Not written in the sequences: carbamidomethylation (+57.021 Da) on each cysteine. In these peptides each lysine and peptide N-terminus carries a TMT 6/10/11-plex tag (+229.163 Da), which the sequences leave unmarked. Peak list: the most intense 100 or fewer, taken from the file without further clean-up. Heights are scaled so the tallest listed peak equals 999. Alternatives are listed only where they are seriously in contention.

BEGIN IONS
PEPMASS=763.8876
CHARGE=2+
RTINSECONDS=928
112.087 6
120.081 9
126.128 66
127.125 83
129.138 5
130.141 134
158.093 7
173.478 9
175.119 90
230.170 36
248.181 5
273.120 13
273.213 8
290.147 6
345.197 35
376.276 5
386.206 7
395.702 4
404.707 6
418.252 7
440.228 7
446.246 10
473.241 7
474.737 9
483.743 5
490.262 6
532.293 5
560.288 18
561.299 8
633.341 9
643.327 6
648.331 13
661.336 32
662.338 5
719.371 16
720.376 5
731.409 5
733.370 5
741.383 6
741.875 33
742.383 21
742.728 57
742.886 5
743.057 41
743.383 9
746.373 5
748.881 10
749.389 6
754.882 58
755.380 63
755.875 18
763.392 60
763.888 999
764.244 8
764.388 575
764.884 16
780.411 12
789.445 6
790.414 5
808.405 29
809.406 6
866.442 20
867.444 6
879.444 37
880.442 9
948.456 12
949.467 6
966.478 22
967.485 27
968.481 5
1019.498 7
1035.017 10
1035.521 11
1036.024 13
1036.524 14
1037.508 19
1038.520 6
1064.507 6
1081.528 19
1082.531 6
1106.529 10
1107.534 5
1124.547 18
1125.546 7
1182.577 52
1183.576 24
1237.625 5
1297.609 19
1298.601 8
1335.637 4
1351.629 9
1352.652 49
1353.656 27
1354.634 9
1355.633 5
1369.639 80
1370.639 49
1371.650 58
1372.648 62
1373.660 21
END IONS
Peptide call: DTNTFASASLDR
Probability: 99%
Bonds covered: 11 of 11; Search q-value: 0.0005; From protein: Coatomer subunit beta' (CHLRE_02g118500v5, A8JGS8); Stretches of unproven order: none
Peak labels: 175.12 y1, 290.15 y2, 490.26 y4, 561.30 y5, 648.33 y6, 719.37 y7, 866.44 y8, 967.49 y9, 1081.53 y10, 1182.58 y11, 345.20 b1, 446.25 b2, 560.29 b3, 661.34 b4, 808.41 b5, 879.44 b6, 966.48 b7, 1037.51 b8, 1124.55 b9, 1237.63 b10, 1352.65 b11, 158.09 y1-NH3, 273.12 y2-NH3, 386.21 y3-NH3, 473.24 y4-NH3, 1064.51 y10-NH3, 643.33 b4-H2O, 948.46 b7-H2O, 1019.50 b8-H2O, 1106.53 b9-H2O, 1335.64 b11-NH3, 418.25 a2, 532.29 a3, 633.34 a4, 780.41 a5, 754.88 p-H2O²⁺, 755.38 p-NH3²⁺, 763.89 p²⁺, 112.09 imm R-NH3, 120.08 imm F, 230.17 whole tag, 126.13 reporter, 127.13 reporter, 129.14 reporter, 130.14 reporter, 662.34 b4 iso1, 720.38 y7 iso1, 755.88 p-NH3²⁺ iso1, 764.39 p²⁺ iso1, 764.88 p²⁺ iso2, 809.41 b5 iso1, 867.44 y8 iso1, 880.44 b6 iso1, 949.47 b7-H2O iso1, 968.48 y9 iso1, 1038.52 b8 iso1, 1082.53 y10 iso1, 1107.53 b9-H2O iso1, 1125.55 b9 iso1, 1183.58 y11 iso1, 1353.66 b11 iso1

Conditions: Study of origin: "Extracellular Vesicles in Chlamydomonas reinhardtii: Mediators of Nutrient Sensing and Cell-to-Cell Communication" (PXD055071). The sample was sourced from Chlamydomonas reinhardtii. Sample conditions: material: extracellular vesicles from culture medium. The protein sample was treated with trypsin for digestion. These are HCD spectra acquired on Orbitrap Fusion.